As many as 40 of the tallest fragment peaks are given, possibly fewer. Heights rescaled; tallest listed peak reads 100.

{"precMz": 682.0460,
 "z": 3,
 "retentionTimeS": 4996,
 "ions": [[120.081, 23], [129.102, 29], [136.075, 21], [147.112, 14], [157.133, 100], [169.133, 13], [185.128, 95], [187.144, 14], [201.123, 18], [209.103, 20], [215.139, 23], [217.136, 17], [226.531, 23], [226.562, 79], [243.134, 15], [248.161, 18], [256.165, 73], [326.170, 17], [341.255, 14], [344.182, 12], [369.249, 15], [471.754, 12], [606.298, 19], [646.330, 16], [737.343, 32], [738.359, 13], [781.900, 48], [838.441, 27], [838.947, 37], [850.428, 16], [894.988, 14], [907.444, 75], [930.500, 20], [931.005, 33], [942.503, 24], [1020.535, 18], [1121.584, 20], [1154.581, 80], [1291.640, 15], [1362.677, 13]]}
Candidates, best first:
1. ALALISIAHPDFRDYLTK | almost certain
Modifications: none | Monoisotopic mass: 2043.1153 Da | Precursor error: +0.4 ppm | Share of listed intensity explained: 69% | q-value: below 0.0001 | Protein match: Acetyl-CoA hydrolase (Ferpe_0634, H9UB70) | Residues: 402-419 | Protein's organism: Fervidobacterium pennivorans | Order not shown by the fragments: A1-L2, S6-I7, P10-D11, F12-L16
Explained peaks: [(120.081, "immonium F"), (129.102, "y(1)-H2O"), (136.075, "immonium Y"), (147.112, "y(1)"), (157.133, "a(2)"), (185.128, "b(2)"), (187.144, "internal-LT-CO"), (201.123, "internal-IS"), (209.103, "internal-AH"), (215.139, "internal-LT"), (248.161, "y(2)"), (256.165, "b(3)"), (341.255, "a(4)"), (369.249, "b(4)"), (471.754, "y(7)(2+)"), (646.330, "y(10)(2+)"), (781.900, "y(13)(2+)"), (838.441, "y(14)(2+)"), (838.947, "y(14)(2+) 13C"), (894.988, "y(15)(2+)"), (930.500, "y(16)(2+)"), (931.005, "y(16)(2+) 13C"), (942.503, "y(7)"), (1154.581, "y(9)"), (1291.640, "y(10)"), (1362.677, "y(11)")]

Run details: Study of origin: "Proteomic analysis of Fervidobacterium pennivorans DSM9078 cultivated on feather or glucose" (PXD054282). The sample originates from Fervidobacterium pennivorans DSM 9078. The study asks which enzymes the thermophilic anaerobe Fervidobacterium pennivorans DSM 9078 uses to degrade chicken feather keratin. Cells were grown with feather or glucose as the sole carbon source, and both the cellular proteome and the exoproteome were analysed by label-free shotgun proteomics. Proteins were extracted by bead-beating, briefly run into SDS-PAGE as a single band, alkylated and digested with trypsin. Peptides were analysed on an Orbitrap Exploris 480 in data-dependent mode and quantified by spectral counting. Recorded for this sample: strain: DSM 9078; genome: CP003260. Proteins were digested with trypsin. The mass spectrometer used for acquisition was Orbitrap Exploris 480.